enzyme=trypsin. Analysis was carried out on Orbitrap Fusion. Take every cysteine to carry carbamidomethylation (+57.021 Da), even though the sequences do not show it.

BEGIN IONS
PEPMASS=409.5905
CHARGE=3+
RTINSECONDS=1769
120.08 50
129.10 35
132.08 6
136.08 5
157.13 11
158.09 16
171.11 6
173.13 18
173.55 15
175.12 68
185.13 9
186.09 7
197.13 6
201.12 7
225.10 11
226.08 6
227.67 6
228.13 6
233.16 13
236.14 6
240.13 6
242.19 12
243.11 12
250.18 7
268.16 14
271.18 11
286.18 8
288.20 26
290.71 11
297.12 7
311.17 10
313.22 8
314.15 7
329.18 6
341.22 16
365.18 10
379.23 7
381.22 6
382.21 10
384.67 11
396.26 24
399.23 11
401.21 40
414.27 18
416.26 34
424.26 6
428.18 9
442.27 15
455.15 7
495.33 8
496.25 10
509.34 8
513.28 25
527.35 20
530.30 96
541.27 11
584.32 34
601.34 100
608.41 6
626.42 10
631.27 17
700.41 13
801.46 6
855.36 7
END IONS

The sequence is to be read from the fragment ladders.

With m/z 409.5905 and charge 3+, the precursor has a neutral mass of 1225.750 Da.

Stepping through the y ions from the C-terminus, beginning from water plus a proton (19.018):
y1 175.12: +156.10 = R
y2 288.20: +113.08 = L/I
y3 416.26: +128.06 = Q
y4 530.30: +114.04 = N
y5 601.34: +71.04 = A
y6 700.41: +99.07 = V
y7 801.46: +101.05 = T
Gap between the last y ion and the whole peptide (MH+): 425.30 = an open gap

From a start of one proton (1.007), the b ions read from the N-terminal end:
b2 242.19: +241.18 = a gap that may be K + L/I (this step gives no order)
b3 313.22: +71.03 = A
b5 527.35: +214.13 = a gap that may be L/I + T (this step gives no order)
b6 626.42: +99.07 = V

From b 313.22, y 801.46 and the neutral mass: 113.08 = L/I

These steps get as far as <241.18>ALTVANQLR, leaving the gaps open. L = Leu or Ile.

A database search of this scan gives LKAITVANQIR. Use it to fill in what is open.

Gap 241.18 -> LK (241.179)
Whole peptide: calculated 1225.751 Da, measured 1225.750.

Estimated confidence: 0.98
Labelled peaks: y1+ 175.12 | y2+ 288.20 | y3+ 416.26 | y4+ 530.30 | y5+ 601.34 | y6+ 700.41 | y7+ 801.46 | b2+ 242.19 | b3+ 313.22 | b5+ 527.35 | b6+ 626.42 | y1-NH3+ 158.09 | y2-NH3+ 271.18 | y3-NH3+ 399.23 | y4-NH3+ 513.28 | y5-NH3+ 584.32 | b5-H2O+ 509.34 | b6-H2O+ 608.41 | int(AI-CO) 157.13 | int(VA) 171.11 | int(TV-CO) 173.13 | int(AI) 185.13 | int(AN) 186.09 | int(TV) 201.12 | int(NQ) 243.11 | int(AIT-H2O) 268.16 | int(AIT) 286.18 | int(ANQ) 314.15 | int(KAIT) 414.27